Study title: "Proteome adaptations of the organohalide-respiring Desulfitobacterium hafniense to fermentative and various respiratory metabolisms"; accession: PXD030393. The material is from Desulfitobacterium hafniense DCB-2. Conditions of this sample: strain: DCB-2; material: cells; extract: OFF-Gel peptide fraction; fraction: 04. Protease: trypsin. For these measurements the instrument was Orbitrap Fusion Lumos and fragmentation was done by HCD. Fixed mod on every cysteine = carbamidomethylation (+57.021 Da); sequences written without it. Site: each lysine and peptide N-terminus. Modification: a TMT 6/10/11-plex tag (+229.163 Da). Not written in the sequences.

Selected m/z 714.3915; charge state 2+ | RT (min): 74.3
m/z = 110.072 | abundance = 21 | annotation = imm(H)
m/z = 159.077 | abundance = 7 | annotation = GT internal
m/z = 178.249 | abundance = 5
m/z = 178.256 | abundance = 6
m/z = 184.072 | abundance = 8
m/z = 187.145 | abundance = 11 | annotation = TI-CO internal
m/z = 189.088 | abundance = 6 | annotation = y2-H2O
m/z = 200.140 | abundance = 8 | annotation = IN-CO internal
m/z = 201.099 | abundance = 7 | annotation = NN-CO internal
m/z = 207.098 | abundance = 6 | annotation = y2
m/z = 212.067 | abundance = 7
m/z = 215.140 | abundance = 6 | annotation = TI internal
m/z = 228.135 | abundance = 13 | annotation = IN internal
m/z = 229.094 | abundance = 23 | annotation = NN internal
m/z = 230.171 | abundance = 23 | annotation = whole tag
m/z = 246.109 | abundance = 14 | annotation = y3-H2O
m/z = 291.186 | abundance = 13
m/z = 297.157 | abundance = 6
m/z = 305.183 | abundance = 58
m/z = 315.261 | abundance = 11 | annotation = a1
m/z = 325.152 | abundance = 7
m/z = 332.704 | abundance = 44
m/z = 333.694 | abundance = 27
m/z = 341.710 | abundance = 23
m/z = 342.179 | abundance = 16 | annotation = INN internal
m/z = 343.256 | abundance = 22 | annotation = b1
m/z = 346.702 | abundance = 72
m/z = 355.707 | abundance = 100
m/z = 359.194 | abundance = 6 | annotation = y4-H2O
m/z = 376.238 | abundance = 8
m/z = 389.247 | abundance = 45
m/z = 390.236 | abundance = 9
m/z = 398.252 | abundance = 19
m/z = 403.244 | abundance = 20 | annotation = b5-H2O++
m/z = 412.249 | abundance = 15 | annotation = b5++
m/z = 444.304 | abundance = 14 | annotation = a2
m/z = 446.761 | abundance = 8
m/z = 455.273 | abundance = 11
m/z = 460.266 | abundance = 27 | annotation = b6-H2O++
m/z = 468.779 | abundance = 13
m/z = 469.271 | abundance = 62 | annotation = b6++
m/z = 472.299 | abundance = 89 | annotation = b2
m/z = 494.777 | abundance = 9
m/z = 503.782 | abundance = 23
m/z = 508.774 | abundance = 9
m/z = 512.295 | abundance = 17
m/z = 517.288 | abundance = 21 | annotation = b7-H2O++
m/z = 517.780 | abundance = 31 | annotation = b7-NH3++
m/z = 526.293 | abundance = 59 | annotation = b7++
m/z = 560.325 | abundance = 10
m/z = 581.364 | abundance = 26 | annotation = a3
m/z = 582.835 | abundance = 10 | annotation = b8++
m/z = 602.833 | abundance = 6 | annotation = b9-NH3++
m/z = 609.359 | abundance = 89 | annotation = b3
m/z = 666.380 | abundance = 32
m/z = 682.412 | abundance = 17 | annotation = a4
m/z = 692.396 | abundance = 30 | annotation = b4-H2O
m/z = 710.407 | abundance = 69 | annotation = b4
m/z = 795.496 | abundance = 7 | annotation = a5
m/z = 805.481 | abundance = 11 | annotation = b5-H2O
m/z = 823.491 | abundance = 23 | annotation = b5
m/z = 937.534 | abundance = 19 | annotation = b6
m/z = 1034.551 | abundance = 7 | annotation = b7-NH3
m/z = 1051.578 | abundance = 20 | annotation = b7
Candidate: LEHTINNLGTS
Estimated confidence: confident, 99%
Modified residues: only the fixed ones
Chemical formula: C58[13C]4H103N16[15N]O21
Precursor error: +4.6 ppm
Intensity explained: 60%
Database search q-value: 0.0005
Protein: Flagellin (Dhaf_4189, B8FTV4)
Protein positions: 323-333
Measured neutral mass: 1426.768 Da
Specificity: one end was not made by the enzyme
Order taken from the database: T10-S11